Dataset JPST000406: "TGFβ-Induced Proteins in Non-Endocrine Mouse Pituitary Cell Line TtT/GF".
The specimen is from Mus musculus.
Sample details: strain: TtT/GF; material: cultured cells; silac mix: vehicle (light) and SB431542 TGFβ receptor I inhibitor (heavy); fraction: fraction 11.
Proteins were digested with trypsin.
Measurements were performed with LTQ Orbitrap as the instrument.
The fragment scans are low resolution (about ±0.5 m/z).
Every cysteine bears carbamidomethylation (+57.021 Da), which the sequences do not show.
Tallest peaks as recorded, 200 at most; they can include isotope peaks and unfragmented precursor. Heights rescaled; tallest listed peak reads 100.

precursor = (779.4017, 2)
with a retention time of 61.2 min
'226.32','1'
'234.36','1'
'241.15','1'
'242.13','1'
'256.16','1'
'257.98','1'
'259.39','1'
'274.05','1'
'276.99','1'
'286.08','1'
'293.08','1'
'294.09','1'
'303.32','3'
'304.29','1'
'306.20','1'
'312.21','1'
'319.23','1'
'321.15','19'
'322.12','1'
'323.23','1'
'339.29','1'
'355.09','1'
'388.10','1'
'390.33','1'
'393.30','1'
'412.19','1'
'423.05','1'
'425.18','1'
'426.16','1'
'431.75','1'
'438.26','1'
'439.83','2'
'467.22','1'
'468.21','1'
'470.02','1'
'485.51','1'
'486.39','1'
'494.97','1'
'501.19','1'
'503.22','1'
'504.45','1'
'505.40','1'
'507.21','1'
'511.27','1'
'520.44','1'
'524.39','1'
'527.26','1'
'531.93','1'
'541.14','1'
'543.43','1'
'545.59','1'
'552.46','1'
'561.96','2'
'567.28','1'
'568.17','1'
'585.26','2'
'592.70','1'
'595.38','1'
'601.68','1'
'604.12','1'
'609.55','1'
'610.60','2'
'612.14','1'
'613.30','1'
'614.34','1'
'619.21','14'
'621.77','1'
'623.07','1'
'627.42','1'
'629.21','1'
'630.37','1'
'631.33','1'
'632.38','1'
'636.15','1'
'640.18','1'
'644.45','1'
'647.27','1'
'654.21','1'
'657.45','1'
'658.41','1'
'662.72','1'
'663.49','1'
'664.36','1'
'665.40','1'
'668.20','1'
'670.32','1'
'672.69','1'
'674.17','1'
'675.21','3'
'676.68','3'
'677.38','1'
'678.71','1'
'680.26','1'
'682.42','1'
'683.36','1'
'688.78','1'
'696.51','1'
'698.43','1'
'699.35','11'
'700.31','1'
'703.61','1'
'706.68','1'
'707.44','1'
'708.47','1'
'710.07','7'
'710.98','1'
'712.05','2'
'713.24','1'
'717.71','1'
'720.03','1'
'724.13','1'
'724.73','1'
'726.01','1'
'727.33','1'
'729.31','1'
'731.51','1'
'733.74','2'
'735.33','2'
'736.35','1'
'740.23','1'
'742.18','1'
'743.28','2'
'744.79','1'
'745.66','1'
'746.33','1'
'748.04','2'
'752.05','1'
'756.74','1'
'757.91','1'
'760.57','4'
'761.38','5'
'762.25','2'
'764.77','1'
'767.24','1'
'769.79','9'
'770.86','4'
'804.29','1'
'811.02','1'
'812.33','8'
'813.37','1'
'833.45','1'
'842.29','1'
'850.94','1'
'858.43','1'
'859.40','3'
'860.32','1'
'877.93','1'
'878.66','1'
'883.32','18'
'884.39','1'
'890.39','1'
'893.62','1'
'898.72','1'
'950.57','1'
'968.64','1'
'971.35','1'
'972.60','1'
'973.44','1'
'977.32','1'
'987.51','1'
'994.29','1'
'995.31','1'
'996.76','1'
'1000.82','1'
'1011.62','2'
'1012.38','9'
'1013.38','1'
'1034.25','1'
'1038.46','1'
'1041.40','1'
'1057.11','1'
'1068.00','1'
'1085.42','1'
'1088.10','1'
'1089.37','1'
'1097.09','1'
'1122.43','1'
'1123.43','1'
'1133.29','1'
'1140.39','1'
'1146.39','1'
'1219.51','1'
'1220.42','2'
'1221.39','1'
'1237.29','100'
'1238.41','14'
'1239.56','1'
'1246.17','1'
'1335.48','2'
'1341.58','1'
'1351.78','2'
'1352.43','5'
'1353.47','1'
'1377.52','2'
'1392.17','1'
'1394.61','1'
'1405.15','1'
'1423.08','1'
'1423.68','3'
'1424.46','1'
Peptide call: K[Label:13C(6)]ADPQEAINCLMR[Label:13C(6)], firm
Mods: a heavy SILAC label on K1 and a heavy SILAC label on R13
Formula: C51[13C]12H108N20O21S2
Theoretical neutral mass: 1556.7842 Da
Explained intensity: 58%
Cleavages seen: 8 of 12
Protein match: Alpha-soluble NSF attachment protein (Napa, Q9DB05)
Residues: 94-106
Observed mass: 1556.789 Da
Residues whose order the peaks leave open: P4-Q5, C10-R13
Assigned peaks: 585.26 y4 | 699.35 y5 | 812.33 y6 | 883.32 y7 | 1012.38 y8 | 1237.29 y10 | 619.21 y10^2 | 1352.43 y11 | 676.68 y11^2 | 1423.68 y12 | 321.15 b3 | 675.21 b6 | 859.40 b8 | 1220.42 y10-NH3 | 303.32 b3-H2O | 700.31 y5 M+1 | 813.37 y6 M+1 | 860.32 b8 M+1 | 884.39 y7 M+1 | 1013.38 y8 M+1 | 1221.39 y10-NH3 M+1 | 1238.41 y10 M+1 | 1353.47 y11 M+1